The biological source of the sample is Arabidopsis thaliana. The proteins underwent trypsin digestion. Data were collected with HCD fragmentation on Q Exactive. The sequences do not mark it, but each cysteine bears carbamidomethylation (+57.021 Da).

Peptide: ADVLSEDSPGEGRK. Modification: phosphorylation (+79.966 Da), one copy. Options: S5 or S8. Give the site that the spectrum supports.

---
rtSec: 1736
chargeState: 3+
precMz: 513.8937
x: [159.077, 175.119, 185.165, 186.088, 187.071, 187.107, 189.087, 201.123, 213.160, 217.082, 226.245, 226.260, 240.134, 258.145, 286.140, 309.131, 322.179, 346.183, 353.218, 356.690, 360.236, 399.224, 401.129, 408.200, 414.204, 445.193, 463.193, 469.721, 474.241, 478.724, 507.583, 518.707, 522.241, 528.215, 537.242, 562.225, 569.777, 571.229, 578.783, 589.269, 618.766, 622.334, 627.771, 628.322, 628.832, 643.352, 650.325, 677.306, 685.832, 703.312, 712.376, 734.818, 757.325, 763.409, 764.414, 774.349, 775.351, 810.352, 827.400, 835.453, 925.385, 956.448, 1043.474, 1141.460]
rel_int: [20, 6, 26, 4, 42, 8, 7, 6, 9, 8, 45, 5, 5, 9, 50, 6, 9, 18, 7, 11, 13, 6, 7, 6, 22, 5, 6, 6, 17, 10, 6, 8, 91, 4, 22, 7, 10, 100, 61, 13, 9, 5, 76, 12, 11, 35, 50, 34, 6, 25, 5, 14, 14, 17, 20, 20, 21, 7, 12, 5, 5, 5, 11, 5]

Assigned site S8: ADVLSEDS(ph)PGEGRK. The observation of y8++ at 463.193, y7 at 810.352 and y8 at 925.385 is consistent with S8 and inconsistent with S5.

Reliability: high
Assignments: 360.236 y3, 643.352 y6, 322.179 y6++, 810.352 y7, 925.385 y8, 463.193 y8++, 1141.460 y10, 571.229 y10++, 627.771 y11++, 677.306 y12++, 734.818 y13++, 187.071 b2, 286.140 b3, 399.224 b4, 712.376 y7-H3PO4, 356.690 y7-H3PO4++, 827.400 y8-H3PO4, 414.204 y8-H3PO4++, 956.448 y9-H3PO4, 478.724 y9-H3PO4++, 518.707 y9-H2O++, 1043.474 y10-H3PO4, 522.241 y10-H3PO4++, 562.225 y10-H2O++, 578.783 y11-H3PO4++, 618.766 y11-H2O++, 628.322 y12-H3PO4++, 685.832 y13-H3PO4++, 159.077 a2, 258.145 a3, 185.165 internal VL-CO, 189.087 internal SE-CO, 201.123 internal LS, 213.160 internal VL, 217.082 internal SE, 445.193 internal LSED
Likely also present: NGHVEIIANDQGNR, charge 3, m/z 512.92; its peaks: 175.119 y1, 309.131 b3, 346.183 y3, 408.200 b4, 474.241 y4, 537.242 b5, 589.269 y5, 650.325 b6, 703.312 y6, 763.409 b7, 774.349 y7